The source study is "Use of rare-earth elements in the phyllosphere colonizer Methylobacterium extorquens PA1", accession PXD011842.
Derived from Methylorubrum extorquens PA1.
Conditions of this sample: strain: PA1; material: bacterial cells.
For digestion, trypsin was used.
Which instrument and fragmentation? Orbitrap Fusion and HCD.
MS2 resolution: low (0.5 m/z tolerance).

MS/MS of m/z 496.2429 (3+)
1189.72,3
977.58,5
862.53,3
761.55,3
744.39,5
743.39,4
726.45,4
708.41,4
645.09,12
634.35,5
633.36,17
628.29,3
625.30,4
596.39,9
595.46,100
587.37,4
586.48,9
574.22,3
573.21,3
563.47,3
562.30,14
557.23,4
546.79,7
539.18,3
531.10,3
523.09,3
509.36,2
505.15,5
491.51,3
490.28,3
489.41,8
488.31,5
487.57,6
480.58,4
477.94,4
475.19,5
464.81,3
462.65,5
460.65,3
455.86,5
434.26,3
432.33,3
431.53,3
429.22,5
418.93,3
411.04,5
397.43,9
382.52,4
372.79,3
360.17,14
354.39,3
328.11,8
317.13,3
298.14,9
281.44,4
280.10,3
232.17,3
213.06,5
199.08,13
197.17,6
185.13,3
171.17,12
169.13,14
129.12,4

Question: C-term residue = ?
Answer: K, that is, lysine.

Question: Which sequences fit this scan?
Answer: TPVPDDTQASDGRK
Match confidence: 99%

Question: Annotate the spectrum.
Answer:
| m/z | ion |
|---|---|
| 129.12 | y1-H2O |
| 171.17 | a2 |
| 199.08 | b2 |
| 280.10 | b3-H2O |
| 298.14 | b3 |
| 317.13 | y6 2+ |
| 360.17 | y3 |
| 397.43 | y11 3+ |
| 475.19 | y4 |
| 489.41 | y9 2+ |
| 546.79 | y10 2+ |
| 562.30 | y5 |
| 563.47 | y5 isotope |
| 586.48 | y11-H2O 2+ |
| 595.46 | y11 2+ |
| 625.30 | b6 |
| 633.36 | y6 |
| 634.35 | y6 isotope |
| 645.09 | y12 2+ |
| 726.45 | b7 |
| 743.39 | y7-H2O |
| 862.53 | y8 |
| 977.58 | y9 |

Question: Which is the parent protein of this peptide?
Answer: Methanol oxidation system protein MoxJ (moxJ, A0AAX3WCM5), residues 238 to 251 (not unique: other genes encoding it, 2).

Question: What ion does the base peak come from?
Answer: At m/z 595.46 the ion is y11 2+, which denotes the last 11 residues (PDDTQASDGRK), charge 2+.